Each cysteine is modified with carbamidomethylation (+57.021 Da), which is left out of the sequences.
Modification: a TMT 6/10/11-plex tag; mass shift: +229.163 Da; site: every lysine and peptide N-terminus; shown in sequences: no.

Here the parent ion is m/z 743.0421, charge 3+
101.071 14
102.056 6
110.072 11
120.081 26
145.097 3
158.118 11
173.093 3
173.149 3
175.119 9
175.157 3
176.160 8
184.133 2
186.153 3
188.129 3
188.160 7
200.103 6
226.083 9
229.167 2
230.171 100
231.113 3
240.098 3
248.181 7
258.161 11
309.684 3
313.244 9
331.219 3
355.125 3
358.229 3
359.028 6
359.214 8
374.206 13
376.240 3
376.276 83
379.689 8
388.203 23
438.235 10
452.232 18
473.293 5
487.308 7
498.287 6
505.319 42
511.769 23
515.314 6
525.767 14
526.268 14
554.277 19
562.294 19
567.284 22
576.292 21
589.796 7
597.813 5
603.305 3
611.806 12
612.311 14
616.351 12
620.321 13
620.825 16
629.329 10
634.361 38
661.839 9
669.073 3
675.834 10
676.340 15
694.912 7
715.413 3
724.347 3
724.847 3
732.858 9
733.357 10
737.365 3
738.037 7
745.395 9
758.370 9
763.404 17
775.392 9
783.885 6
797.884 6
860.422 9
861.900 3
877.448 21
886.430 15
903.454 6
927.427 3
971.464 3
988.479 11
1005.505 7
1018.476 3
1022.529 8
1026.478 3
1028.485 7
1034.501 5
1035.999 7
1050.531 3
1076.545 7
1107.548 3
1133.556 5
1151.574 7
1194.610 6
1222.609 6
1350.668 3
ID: ERMEQFTAQNEEEK
Match probability: 0.99
Elemental formula: C88[13C]8H153N23[15N]2O33S
Precursor error: +2.3 ppm
Share of listed intensity explained: 70%
Backbone bonds with an ion: 12 of 13
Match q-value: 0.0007
Protein's organism: Mus musculus
Residues whose order the peaks leave open: M3-E4
Labelled peaks:
imm(Q)	101.071
imm(E)	102.056
imm(F)	120.081
int TA-28	145.097
int TA	173.093
int AQ	200.103
cleaved tag	230.171
b(2)^2+	258.161
a(1)	331.219
b(1)	359.214
y(1)	376.276
b(4)-17^2+	379.689
b(4)^2+	388.203
b(5)^2+	452.232
y(2)-18	487.308
b(2)-17	498.287
y(2)	505.319
b(2)	515.314
b(6)^2+	525.767
b(6)^2+ isotope	526.268
b(7)-18^2+	567.284
b(7)^2+	576.292
b(8)^2+	611.806
b(8)^2+ isotope	612.311
y(3)-18	616.351
b(3)-17	629.329
y(3)	634.361
b(9)^2+	675.834
b(9)^2+ isotope	676.340
b(10)-17^2+	724.347
b(10)-17^2+ isotope	724.847
b(10)^2+	732.858
b(10)^2+ isotope	733.357
precursor-17^3+	737.365
y(4)-18	745.395
b(4)-17	758.370
y(4)	763.404
b(4)	775.392
y(5)-17	860.422
b(12)^2+	861.900
y(5)	877.448
b(5)-17	886.430
b(5)	903.454
y(6)-17	988.479
y(6)	1005.505
a(6)	1022.529
b(6)	1050.531
y(7)	1076.545
b(7)-18	1133.556
b(7)	1151.574
a(8)	1194.610
b(8)	1222.609
b(9)	1350.668

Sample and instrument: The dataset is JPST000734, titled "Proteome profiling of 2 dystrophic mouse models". organism=Mus musculus. Recorded for this sample: strain: C57BL/6 background; material: tibialis anterior muscle; health: mixed: healthy and Duchenne muscular dystrophy models; multiplexed genotypes: wild type, mdx, mdx52 (3 mice each); fraction: IEF fraction 41. The digest was prepared with trypsin. Mass spectrometer: Q Exactive. Fragmentation method: HCD.